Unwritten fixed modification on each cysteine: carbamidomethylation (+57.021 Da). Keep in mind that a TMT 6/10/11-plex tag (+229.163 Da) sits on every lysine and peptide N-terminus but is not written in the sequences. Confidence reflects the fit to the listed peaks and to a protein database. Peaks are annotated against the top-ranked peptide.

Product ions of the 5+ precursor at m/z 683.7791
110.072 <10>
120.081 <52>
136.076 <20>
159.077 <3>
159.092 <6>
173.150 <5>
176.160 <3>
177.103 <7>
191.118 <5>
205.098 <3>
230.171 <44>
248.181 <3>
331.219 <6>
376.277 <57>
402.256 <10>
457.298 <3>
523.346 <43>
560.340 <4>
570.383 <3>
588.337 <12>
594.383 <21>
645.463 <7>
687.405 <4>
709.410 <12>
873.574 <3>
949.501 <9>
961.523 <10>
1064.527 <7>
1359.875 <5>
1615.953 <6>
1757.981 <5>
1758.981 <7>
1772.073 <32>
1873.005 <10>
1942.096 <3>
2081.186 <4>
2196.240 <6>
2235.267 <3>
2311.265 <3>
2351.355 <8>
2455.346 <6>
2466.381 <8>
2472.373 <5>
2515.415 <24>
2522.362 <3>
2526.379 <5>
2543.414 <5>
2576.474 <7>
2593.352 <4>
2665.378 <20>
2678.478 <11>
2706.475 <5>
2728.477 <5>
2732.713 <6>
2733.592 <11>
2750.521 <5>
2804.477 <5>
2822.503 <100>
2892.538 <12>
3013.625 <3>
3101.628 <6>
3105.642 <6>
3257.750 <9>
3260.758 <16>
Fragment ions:
376.277	y1
523.346	y2
594.383	y3
709.410	y4
2351.355	y14
2466.381	y15
2728.477	y17
3013.625	y19
331.219	b1
402.256	b2
588.337	b3
687.405	b4
949.501	b6
1064.527	b7
1942.096	b10
2472.373	b15
2543.414	b16
2706.475	b17
2892.538	b19
2081.186	b11-17
2235.267	b13-17
2455.346	b15-17
2526.379	b16-17
2804.477	b18-17
560.340	a3
2515.415	a16
2678.478	a17
120.081	F immonium
136.076	Y immonium
159.092	W immonium
230.171	cleaved tag
Match: TAWVFDDKYKRPGYGAYDAFK (99%)
Calculated monoisotopic mass: 3413.8584 Da; Precursor mass error: +0.2 ppm; Bond coverage: 13 of 20; Protein: Eukaryotic translation initiation factor 2 subunit 1 (EIF2S1, P05198); Species: Homo sapiens

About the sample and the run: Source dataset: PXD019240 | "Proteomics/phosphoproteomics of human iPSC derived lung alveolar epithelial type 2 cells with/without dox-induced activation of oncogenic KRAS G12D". The specimen is from Homo sapiens. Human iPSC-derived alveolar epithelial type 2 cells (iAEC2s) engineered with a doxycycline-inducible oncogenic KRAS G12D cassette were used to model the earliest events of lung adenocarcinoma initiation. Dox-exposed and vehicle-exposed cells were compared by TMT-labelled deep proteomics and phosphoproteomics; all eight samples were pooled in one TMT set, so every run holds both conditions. The digest was prepared with trypsin. For these measurements the instrument was Q Exactive HF-X. Fragment m/z values are singly charged equivalents where a charge could be assigned, and as recorded otherwise.